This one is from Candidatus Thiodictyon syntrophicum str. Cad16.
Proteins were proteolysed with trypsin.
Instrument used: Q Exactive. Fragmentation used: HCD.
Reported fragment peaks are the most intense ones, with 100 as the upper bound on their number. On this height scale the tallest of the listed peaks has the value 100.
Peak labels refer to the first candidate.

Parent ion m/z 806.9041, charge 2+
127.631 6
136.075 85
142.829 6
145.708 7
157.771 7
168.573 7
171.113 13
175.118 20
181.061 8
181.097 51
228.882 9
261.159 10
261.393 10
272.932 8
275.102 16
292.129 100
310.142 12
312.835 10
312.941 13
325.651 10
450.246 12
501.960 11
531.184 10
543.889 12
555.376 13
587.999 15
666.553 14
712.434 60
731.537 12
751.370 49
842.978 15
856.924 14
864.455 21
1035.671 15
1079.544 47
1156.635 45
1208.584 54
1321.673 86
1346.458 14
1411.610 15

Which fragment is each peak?
imm. Y (136.075), y1 (175.118), b2-NH3 (275.102), b2 (292.129), y3 (450.246), y6 (751.370), y7 (864.455), y9 (1079.544), y10 (1208.584), y11 (1321.673)

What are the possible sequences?
YQIESQIETAFQR
Chance of being right: 0.99